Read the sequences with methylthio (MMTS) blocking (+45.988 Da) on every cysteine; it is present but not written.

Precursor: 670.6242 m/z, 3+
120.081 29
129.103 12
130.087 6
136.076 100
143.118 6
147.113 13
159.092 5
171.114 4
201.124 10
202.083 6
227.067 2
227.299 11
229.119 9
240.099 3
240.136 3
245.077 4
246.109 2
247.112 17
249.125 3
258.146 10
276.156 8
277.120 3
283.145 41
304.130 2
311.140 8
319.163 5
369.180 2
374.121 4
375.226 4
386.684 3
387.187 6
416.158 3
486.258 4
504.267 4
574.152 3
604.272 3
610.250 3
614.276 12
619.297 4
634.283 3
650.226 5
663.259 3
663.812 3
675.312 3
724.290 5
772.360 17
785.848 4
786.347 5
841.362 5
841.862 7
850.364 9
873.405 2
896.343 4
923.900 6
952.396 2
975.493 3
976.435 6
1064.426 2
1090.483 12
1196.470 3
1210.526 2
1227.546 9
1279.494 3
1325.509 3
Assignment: YFEDEVHNGNWDEVEK (secure)
PTMs: none
Elemental formula: C89H120N22O32
Monoisotopic mass: 2008.8439 Da
Intensity explained: 73%
Bond coverage: 12 of 15
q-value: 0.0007
Stretches of unproven order: D4-E5, G9-W11
Annotation: 120.081 -> immonium F; 129.103 -> y1-H2O; 130.087 -> y1-NH3; 136.076 -> immonium Y; 147.113 -> y1; 159.092 -> immonium W; 201.124 -> int. EV-CO; 227.067 -> int. ED-H2O; 229.119 -> int. EV; 245.077 -> int. ED; 249.125 -> int. FE-CO; 258.146 -> y2-H2O; 276.156 -> y2; 277.120 -> int. FE; 283.145 -> a2; 311.140 -> b2; 374.121 -> int. EDE; 375.226 -> y3; 416.158 -> int. NWD; 486.258 -> y4-H2O; 504.267 -> y4; 614.276 -> y10++; 619.297 -> y5; 663.812 -> y11++; 785.848 -> y13++; 786.347 -> y13++ isotope; 841.362 -> y14-H2O++; 841.862 -> y14-NH3++; 850.364 -> y14++; 923.900 -> y15++; 976.435 -> y8; 1090.483 -> y9; 1210.526 -> y10-NH3; 1227.546 -> y10

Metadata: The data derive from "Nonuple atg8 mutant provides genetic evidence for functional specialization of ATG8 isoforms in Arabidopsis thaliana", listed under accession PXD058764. In terms of species, the sample is from Arabidopsis thaliana. Sample conditions: strain: Col-0; material: seedlings, 7-day-old; extract: streptavidin pull-down of biotinylated proteins, on-bead trypsin digest. Proteins were digested with trypsin. MS instrument: Orbitrap Exploris 480 | fragmentation: HCD.